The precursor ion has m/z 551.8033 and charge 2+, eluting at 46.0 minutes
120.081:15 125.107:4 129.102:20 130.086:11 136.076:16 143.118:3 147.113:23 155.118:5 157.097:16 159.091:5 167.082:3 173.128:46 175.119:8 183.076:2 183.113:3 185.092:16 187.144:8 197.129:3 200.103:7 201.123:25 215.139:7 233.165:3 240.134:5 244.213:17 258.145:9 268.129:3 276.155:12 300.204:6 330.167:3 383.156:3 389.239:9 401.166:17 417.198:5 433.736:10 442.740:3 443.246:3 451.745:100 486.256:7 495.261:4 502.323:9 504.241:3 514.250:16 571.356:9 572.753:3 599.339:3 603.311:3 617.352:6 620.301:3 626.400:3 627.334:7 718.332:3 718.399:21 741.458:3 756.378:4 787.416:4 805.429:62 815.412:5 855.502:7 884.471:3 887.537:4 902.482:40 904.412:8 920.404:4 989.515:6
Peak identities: y1-H2O = 129.102; y1-NH3 = 130.086; y1 = 147.113; int(SP-CO) = 157.097; int(SP-H2O) = 167.082; a2 = 173.128; b2-H2O = 183.113; int(SP) = 185.092; b2 = 201.123; y2-H2O = 258.145; y2 = 276.155; int(TDI) = 330.167; y3 = 389.239; int(PSTD) = 401.166; int(STDI) = 417.198; y8-H2O++ = 442.740; int(TDII) = 443.246; y8++ = 451.745; b5 = 486.256; y9++ = 495.261; y4 = 502.323; int(PSTDI) = 514.250; y5-H2O = 599.339; y5 = 617.352; int(PSTDII) = 627.334; y6 = 718.399; y7-H2O = 787.416; y7 = 805.429; y8-H2O = 884.471; y8 = 902.482; y9 = 989.515
Proposed peptide: LSPSTDIIEK, 99%
Modified residues: none | Molecular formula: C48H83N11O18 | Calculated mass: 1101.5918 Da | Explained intensity: 73% | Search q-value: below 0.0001 | Taxon: Entamoeba histolytica | Observed mass: 1101.592 Da | Order not fixed by the main ion series: none

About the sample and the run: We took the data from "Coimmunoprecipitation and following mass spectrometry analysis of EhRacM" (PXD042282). This one is from Entamoeba histolytica HM-1:IMSS. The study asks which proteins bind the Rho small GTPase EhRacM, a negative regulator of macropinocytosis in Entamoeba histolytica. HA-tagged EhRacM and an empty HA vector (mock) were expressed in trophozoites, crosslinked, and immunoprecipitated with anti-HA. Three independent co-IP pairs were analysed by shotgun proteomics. Experimental condition: strain: HM-1:IMSS; material: trophozoites; genotype: HA-EhRacM overexpression; treatment: DSP crosslinking; medium: BIS medium; extract: anti-HA co-immunoprecipitation eluate. The peptides result from digestion with trypsin. Measurements were performed with Orbitrap Fusion Lumos as the instrument.